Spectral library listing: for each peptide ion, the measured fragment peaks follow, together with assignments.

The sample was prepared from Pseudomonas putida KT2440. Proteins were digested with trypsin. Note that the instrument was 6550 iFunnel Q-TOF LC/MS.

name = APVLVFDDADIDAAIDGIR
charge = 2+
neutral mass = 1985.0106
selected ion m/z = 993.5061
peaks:
* 70.06|28 <immonium P>
* 72.08|49 <immonium V>
* 112.07|18
* 141.10|24 <a2>
* 169.12|92
* 175.12|20 <y1>
* 183.15|15
* 187.08|15
* 197.13|42
* 228.13|22
* 268.17|47 <b3>
* 274.19|14
* 288.20|18 <y2>
* 341.21|17
* 345.22|65 <y3>
* 353.26|16
* 381.25|61 <b4>
* 438.23|23
* 452.32|26 <a5>
* 460.25|48 <y4>
* 465.25|20
* 466.24|18
* 480.32|24 <b5>
* 492.24|13
* 495.26|18
* 499.22|16
* 505.23|17
* 513.34|15
* 515.36|13
* 593.30|15
* 627.36|42
* 648.80|20
* 654.37|15
* 742.41|19 <b7>
* 792.29|21
* 857.44|14 <b8>
* 858.45|23
* 860.38|14
* 863.95|15
* 868.98|14
* 883.43|17
* 934.49|16
* 936.76|15
* 943.52|16 <y9>
* 960.17|15
* 973.81|13
* 981.09|24
* 985.01|21 <parent-17^2>
* 985.48|26
* 995.17|14
* 995.49|100
* 996.06|81
* 996.45|80
* 997.00|52
* 1028.77|22
* 1052.99|18
* 1058.54|24 <y10>
* 1063.53|23
* 1075.74|14
* 1129.59|23 <y11>
* 1244.61|17 <y12>
* 1297.55|13
* 1359.65|17 <y13>
* 1360.64|18
Confidence: secure, 99%

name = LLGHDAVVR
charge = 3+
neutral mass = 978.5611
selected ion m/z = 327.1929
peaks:
* 70.06|1
* 72.08|5 <immonium V>
* 86.10|100 <immonium L/I>
* 101.07|1
* 110.07|4 <immonium H>
* 167.09|1 <int. GH-28>
* 175.12|4 <y1>
* 178.06|2
* 185.15|6
* 186.09|4
* 187.13|2
* 195.09|4 <int. GH>
* 199.18|22 <a2>
* 201.12|1
* 204.13|3
* 211.13|2 <b4^2>
* 211.63|2
* 213.16|3
* 215.14|2
* 221.12|2
* 227.18|6 <b2>
* 234.14|1
* 243.14|5
* 251.15|1
* 274.18|3 <y2>
* 290.16|3
* 306.11|1
* 308.17|3 <int. LGH>
* 308.83|1
* 310.11|5 <int. GHD>
* 313.65|1
* 317.41|2
* 319.69|2
* 321.19|3 <parent-18^3>
* 321.68|10
* 329.19|4
* 329.72|18
* 330.20|10
* 330.72|4
* 331.17|2
* 339.70|2
* 348.69|11 <y6^2>
* 356.22|1
* 359.69|4
* 369.22|1
* 373.25|5 <y3>
* 377.21|48 <y7^2>
* 382.22|1
* 393.18|3
* 416.28|3
* 423.19|1
* 425.25|2
* 428.21|3
* 433.75|51 <y8^2>
* 435.24|2
* 444.30|6 <y4>
* 445.29|1
* 446.30|3
* 461.27|1
* 474.30|2
* 545.33|8
* 546.34|1
* 559.32|11 <y5>
* 593.32|1
Confidence: secure, 99%